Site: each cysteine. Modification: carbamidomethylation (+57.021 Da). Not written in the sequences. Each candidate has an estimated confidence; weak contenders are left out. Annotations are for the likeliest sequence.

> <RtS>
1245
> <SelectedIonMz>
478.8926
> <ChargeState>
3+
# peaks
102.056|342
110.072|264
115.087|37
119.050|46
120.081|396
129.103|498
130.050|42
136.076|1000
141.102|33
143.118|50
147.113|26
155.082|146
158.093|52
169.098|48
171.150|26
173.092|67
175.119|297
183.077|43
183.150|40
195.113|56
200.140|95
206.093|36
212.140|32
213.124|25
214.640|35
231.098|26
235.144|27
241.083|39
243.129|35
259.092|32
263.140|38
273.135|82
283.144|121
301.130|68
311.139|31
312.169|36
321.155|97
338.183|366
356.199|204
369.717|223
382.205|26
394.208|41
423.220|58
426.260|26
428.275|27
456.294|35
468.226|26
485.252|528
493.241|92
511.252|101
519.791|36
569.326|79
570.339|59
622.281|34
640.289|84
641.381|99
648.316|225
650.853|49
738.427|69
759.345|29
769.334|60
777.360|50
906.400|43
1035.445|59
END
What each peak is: 175.12 [y(1)]; 338.18 [y(2)]; 485.25 [y(3)]; 243.13 [y(3)(2+)]; 648.32 [y(4)]; 777.36 [y(5)]; 906.40 [y(6)]; 1035.45 [y(7)]; 158.09 [y(1)-NH3]; 321.16 [y(2)-NH3]; 468.23 [y(3)-NH3]; 759.35 [y(5)-H2O]; 183.08 [b(2)-H2O]; 511.25 [b(5)-H2O]; 640.29 [b(6)-H2O]; 769.33 [b(7)-H2O]; 102.06 [a(1)]; 173.09 [a(2)]; 200.14 [internal AK]; 231.10 [internal EE-CO]; 241.08 [internal EE-H2O]; 259.09 [internal EE]; 283.14 [internal YF-CO]; 311.14 [internal YF]; 120.08 [Imm-F]; 136.08 [Imm-Y]
Proposed peptides: {"EAAKEEEYFYR": "very strong, 99%"}
Modified residues: none
Mass error: +6.7 ppm
Share of listed intensity explained: 60%
Cleavages seen: 7 of 10
Termini: one end was not made by the enzyme
Order taken from the database: E1-K4

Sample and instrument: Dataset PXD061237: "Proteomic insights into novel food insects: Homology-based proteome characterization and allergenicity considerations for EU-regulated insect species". Recorded for this sample: material: dried whole insect powder. Peptides were produced with trypsin as the protease. Spectra from Q Exactive HF.